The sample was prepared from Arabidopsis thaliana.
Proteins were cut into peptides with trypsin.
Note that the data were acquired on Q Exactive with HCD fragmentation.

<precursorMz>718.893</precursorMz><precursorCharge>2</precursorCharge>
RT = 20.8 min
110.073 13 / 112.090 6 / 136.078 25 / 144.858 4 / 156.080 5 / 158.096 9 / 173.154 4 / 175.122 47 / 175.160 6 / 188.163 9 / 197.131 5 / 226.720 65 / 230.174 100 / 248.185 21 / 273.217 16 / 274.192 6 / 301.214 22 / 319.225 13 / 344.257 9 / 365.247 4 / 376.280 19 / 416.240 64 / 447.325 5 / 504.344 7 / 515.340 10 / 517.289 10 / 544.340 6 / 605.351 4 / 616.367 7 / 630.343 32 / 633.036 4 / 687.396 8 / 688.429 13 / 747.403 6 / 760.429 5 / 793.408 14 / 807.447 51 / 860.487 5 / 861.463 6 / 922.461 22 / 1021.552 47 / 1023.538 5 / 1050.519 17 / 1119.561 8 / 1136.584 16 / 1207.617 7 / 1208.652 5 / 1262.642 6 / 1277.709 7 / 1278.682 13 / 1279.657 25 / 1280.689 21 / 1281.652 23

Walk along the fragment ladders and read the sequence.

The precursor has m/z 718.893 and charge 2+, which gives a neutral mass of 1435.771 Da.

Stepping through the y ions from the C-terminus, beginning from water plus a proton (19.018):
y1 175.122: +156.104 = R
y2 274.192: +99.070 = V
y4 515.340: +241.148 = a gap that fits L/I + Q (order open)
y6 807.447: +292.107 = a gap that fits E + Y (order open)
y8 1021.552: +214.105 = a gap that fits D + V (order open)
y9 1136.584: +115.032 = perhaps D
Final y -> MH+: 300.19 = A with the terminal +229.16

b ions in order from the N-terminus, measured from a proton (1.007):
b1 301.214: +300.207 = A with the terminal +229.16
b2 416.240: +115.026 = perhaps D
b4 630.343: +214.103 = a gap that fits D + V (order open)
b5 793.408: +163.065 = Y
b6 922.461: +129.053 = E
b7 1050.519: +128.058 = Q
MH+ - H2O - last b ion: 368.25 = unidentified residues

Between the cleavages of b 1050.519 and y 274.192, by the precursor mass: 113.08 = L/I

Reading, N- to C-terminus: (tmt)-A[gap 115.026][gap 214.103]YEQLVR (unresolved stretches are given as masses). Each L may be isoleucine.

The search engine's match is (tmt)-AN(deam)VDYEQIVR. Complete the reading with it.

- N(deam): calculated 115.027, observed 115.026
- VD: calculated 214.095, observed 214.103
Its calculated mass is 1435.751 Da, and the precursor gives 1435.771.

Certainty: 99%
Fragment annotation:
230.17  intact tag
416.24  b2
807.45  y6
1021.55  y8
175.12  y1
630.34  b4
136.08  imm. Y
301.21  b1
922.46  b6
1050.52  b7
273.22  a1
1136.58  y9
793.41  b5
515.34  y4
158.10  y1-NH3
1119.56  y9-NH3
274.19  y2
112.09  imm. R-NH3